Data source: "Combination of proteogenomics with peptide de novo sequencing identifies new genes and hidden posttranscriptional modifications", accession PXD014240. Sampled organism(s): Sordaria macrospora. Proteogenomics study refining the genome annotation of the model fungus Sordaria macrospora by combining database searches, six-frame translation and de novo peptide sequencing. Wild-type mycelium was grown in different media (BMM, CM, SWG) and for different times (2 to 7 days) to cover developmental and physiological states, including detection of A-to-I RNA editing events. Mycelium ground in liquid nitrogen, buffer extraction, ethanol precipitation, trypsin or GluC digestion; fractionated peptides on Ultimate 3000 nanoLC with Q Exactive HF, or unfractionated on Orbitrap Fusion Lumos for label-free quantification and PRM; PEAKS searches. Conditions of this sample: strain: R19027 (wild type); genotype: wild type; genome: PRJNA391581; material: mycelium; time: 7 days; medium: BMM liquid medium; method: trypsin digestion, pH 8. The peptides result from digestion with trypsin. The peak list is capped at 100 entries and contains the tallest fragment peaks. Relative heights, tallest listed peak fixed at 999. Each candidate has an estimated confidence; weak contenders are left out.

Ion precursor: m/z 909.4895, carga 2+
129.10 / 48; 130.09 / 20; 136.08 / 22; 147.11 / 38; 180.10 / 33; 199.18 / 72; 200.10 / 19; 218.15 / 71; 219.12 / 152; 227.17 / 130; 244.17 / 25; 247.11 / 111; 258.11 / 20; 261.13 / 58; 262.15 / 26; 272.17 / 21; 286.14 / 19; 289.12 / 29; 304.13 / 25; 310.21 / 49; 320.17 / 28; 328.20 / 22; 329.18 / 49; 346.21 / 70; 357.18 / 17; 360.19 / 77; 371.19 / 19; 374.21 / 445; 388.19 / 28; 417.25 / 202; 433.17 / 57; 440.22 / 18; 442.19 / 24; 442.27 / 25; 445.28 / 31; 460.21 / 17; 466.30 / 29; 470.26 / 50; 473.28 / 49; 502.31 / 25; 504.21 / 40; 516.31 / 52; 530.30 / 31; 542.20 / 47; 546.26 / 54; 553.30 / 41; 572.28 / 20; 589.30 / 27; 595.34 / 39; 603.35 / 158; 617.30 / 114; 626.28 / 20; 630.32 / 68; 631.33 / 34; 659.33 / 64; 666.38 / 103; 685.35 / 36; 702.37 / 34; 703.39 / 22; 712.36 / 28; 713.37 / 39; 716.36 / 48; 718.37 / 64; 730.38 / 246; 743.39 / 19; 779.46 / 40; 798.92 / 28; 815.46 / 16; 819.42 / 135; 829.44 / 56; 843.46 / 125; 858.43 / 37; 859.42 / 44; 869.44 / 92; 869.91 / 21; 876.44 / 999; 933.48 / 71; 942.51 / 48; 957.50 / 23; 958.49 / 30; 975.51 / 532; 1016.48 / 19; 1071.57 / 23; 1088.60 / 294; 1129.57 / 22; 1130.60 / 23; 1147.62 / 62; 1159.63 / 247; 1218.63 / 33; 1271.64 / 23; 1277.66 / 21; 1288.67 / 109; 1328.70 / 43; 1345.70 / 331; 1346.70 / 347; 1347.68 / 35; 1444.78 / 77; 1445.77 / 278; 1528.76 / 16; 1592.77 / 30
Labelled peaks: 147.11 y1 +K | 218.15 y2 +A | 346.21 y3 +Q | 417.25 y4 +A | 516.31 y5 +V | 603.35 y6 +S | 718.37 y7 +D | 819.42 y8 +T | 876.44 y9 +G | 975.51 y10 +V | 1088.60 y11 +L | 1159.63 y12 +A | 1288.67 y13 +E | 1345.70 y14 +G | 227.17 b2 +IL | 374.21 b3 +M(ox) | 473.28 b4 +V | 530.30 b5 +G | 730.38 b7 +EA | 843.46 b8 +L | 129.10 y1-H2O | 130.09 y1-NH3 | 328.20 y3-H2O | 329.18 y3-NH3 | 858.43 y9-H2O | 859.42 y9-NH3 | 957.50 y10-H2O | 958.49 y10-NH3 | 1071.57 y11-NH3 | 1271.64 y13-NH3 | 310.21 b3-CH4SO | 466.30 b5-CH4SO | 595.34 b6-CH4SO | 666.38 b7-CH4SO | 779.46 b8-CH4SO | 199.18 a2 | 445.28 a4 | 502.31 a5 | 200.10 int AQ | 219.12 int M(ox)V-CO | 247.11 int M(ox)V | 258.11 int GEA | 261.13 int LM(ox) | 286.14 int VGE | 304.13 int M(ox)VG | 357.18 int VGEA | 360.19 int LM(ox)V | 371.19 int GEAL | 433.17 int M(ox)VGE | 1346.70 y14 isotope
Putative peptide: ILM(ox)VGEALVGTDSVAQAK
Match confidence: 99%
Chemical formula: C78H136N20O27S | Theoretical neutral mass: 1816.9605 Da | Precursor error: +2.2 ppm | Explained intensity: 74% | Cleavages seen: 16 of 17 | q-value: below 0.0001 | Protein: Signal recognition particle receptor subunit alpha homolog (SMACR_01309, A0A8S8ZUT1) | Position in protein: 571-588 | Species: Sordaria macrospora | Measured neutral mass: 1816.964 Da